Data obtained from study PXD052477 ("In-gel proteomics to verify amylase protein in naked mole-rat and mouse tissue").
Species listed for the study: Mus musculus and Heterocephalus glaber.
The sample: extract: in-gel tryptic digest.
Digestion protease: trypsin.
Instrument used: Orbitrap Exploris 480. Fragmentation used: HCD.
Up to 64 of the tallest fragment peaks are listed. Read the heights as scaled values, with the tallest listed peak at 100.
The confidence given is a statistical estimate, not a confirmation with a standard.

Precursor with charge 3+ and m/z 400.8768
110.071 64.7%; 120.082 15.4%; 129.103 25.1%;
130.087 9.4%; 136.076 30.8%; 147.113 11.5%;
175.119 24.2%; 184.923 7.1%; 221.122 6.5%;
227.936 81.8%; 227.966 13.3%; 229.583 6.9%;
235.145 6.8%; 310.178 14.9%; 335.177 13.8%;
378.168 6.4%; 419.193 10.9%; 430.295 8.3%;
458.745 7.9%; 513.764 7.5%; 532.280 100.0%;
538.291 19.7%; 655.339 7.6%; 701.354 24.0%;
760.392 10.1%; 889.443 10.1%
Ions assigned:
175.119  y1 +R
419.193  y3 +ED
532.280  y4 +L
760.392  y6 +VE
458.745  y7²⁺ +R
221.122  b3²⁺ +HFR
335.177  b5²⁺ +VE
513.764  b8²⁺ +LED
110.071  Imm-H
120.082  Imm-F
Top hit: HFRVELEDR (almost certain, 99%)
Mods: none
Formula: C52H81N17O16
Monoisotopic mass: 1199.6047 Da
Precursor error: +3.2 ppm
Matched intensity: 48%
Cleavages seen: 5 of 8
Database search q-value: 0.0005
Organism: Heterocephalus glaber
Measured neutral mass: 1199.609 Da
Order not shown by the fragments: H1-F2, V4-E5, E7-D8